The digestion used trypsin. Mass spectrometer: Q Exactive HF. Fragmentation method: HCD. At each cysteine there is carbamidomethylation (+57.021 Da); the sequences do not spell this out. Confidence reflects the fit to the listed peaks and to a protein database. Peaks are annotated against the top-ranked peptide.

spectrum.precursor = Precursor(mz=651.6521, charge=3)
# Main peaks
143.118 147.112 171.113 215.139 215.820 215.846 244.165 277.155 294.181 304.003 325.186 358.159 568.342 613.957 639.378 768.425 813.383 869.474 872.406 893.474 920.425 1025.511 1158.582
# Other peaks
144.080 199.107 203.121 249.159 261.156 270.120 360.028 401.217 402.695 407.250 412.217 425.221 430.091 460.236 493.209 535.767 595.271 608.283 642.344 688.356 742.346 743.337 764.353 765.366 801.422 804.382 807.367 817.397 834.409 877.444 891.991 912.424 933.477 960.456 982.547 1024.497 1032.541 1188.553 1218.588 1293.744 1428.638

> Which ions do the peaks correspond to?
147.112 = y1 | 294.181 = y2 | 595.271 = y5 | 742.346 = y6 | 813.383 = y7 | 960.456 = y8 | 1428.638 = y12 | 807.367 = y14^2+ | 920.425 = y16^2+ | 613.957 = y16^3+ | 277.155 = y2-NH3

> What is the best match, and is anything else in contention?
IPEGKPENQFAFN(deam)GEFK
P(correct): 95%